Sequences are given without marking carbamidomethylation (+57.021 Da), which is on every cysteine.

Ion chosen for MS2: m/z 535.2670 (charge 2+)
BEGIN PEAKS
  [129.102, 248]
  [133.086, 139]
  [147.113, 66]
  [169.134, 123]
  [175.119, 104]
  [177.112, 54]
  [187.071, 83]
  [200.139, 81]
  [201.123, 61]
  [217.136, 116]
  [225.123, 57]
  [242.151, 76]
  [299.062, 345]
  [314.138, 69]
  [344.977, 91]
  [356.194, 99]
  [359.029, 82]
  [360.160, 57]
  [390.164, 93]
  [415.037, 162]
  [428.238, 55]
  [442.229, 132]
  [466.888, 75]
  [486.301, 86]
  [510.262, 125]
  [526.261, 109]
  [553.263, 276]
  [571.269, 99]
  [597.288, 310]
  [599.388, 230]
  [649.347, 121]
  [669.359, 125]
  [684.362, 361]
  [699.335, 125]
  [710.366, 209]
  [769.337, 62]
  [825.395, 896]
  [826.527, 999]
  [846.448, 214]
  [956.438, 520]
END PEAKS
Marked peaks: 129.102: y1-H2O, 147.113: y1, 217.136: a2, 360.160: b3, 510.262: y4, 526.261: parent-H2O++, 597.288: y5, 710.366: y6, 825.395: y7, 956.438: y8
Best match: IMDISSFEK - 99%
Modifications: none | Molecular formula: C47H76N10O16S | Calculated monoisotopic mass: 1068.5161 Da | Precursor mass error: +3.1 ppm | Share of listed intensity explained: 36% | Backbone bonds with an ion: 6 of 8 | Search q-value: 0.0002 | Neutral mass: 1068.519 Da

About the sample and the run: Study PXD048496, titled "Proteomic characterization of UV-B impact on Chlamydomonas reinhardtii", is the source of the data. Sampled organism(s): Chlamydomonas reinhardtii. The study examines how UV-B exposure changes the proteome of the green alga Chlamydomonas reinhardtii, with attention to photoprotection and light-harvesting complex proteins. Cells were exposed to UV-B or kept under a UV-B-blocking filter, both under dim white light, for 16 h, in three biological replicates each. Conditions of this sample: material: cells, membrane-enriched pellet; treatment: UV-B; time: 16 h; medium: High Salt Medium. Proteins were digested with trypsin. Tandem mass spectra were obtained on Q Exactive HF.